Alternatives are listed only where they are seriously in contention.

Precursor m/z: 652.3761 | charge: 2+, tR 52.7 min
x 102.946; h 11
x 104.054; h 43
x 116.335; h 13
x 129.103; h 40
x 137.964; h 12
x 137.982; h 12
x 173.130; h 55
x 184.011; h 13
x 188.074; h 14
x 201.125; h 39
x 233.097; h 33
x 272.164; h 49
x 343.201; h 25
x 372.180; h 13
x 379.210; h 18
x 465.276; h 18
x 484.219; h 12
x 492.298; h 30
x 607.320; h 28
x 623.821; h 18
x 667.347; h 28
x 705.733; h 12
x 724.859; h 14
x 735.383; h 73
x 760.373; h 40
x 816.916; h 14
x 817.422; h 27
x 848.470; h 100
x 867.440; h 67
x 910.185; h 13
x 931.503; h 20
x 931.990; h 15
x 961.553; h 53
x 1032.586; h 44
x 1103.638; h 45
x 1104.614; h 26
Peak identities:
y3 +GFR 379.210
y4 +L 492.298
y5 +D 607.320
y6 +Q 735.383
y7 +L 848.470
y8 +L 961.553
y9 +A 1032.586
y10 +A 1103.638
b2 +SL 201.125
b3 +A 272.164
b4 +A 343.201
a2 173.130
First choice: SLAALLQDLGFR
Assignment confidence: 0.99
Chemical formula: C59H98N16O17; Precursor mass error: +6.2 ppm; Backbone bonds with an ion: 8 of 11; Source protein: NAD synthase (DEACI_2545, A0A8S0Y3A7); Position in protein: 251-262; Measured neutral mass: 1302.738 Da; Order not shown by the fragments: S1-L2, G10-R12

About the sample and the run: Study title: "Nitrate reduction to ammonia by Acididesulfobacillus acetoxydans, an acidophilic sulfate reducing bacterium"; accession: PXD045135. The sample comes from Acididesulfobacillus acetoxydans. Conditions of this sample: strain: DSM 29876; material: cells; medium: anoxic basal medium with glycerol and yeast extract; time: mid-exponential phase; treatment: nitrate as electron acceptor (20 mM nitrate). Protein digestion was performed with trypsin. MS/MS on Orbitrap Exploris 480, fragmentation by HCD.